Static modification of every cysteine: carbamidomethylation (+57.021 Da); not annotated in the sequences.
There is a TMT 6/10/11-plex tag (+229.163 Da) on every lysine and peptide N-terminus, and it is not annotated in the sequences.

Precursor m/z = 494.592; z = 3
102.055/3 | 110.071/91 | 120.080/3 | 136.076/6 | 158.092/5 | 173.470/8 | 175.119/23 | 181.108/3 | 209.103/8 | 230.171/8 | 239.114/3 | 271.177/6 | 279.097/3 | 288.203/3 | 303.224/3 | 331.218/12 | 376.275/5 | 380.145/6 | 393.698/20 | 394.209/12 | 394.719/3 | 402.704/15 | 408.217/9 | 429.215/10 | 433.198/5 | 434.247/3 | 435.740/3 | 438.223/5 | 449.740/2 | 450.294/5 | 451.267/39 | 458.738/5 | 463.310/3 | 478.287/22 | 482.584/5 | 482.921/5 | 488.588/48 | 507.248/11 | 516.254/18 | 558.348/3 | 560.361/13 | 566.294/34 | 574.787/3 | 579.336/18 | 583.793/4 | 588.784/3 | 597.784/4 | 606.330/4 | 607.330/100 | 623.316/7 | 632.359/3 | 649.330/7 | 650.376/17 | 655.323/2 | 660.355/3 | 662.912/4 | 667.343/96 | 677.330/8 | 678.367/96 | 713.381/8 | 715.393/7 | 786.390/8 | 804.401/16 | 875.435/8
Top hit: TFEAHTDYIR (confident, 99%)
Modified residues: only the fixed ones; Formula: C64[13C]4H101N16[15N]O20; Matched intensity: 87%; Protein: Coatomer subunit beta' (CHLRE_02g118500v5, A8JGS8); Protein positions: 94-103
Peak identities:
b3	607.330
b4	678.367
y5	667.343
imm(H)	110.071
parent-H2O+++	488.588
y3	451.267
y4	566.294
y1	175.119
b2	478.287
y6-H2O++	393.698
a3	579.336
b7++	516.254
a4	650.376
y6	804.401
y6++	402.704
b1	331.218
b7-H2O++	507.248
y7-H2O++	429.215
b5++	408.217
y6-H2O	786.390
int. AH	209.103
whole tag	230.171
y7	875.435
y5-H2O	649.330
int. TDY	380.145
imm(Y)	136.076
y2-NH3	271.177
a2	450.294
y7++	438.223
y1-NH3	158.092
b6++	458.738
b8++	597.784
imm(F)	120.080
int. AH-CO	181.108
b8-H2O++	588.784
y2	288.203
b4-H2O	660.355
int. DY	279.097
imm(E)	102.055
int. HT	239.114
a1	303.224
b6-H2O++	449.740

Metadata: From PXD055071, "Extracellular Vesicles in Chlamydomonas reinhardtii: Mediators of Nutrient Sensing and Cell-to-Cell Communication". The sample was prepared from Chlamydomonas reinhardtii. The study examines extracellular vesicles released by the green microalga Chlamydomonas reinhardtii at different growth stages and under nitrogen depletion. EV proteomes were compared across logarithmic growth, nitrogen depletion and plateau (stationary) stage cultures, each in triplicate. The sample: material: extracellular vesicles from culture medium. The proteins were cleaved with trypsin. Recorded with HCD fragmentation (instrument: Orbitrap Fusion).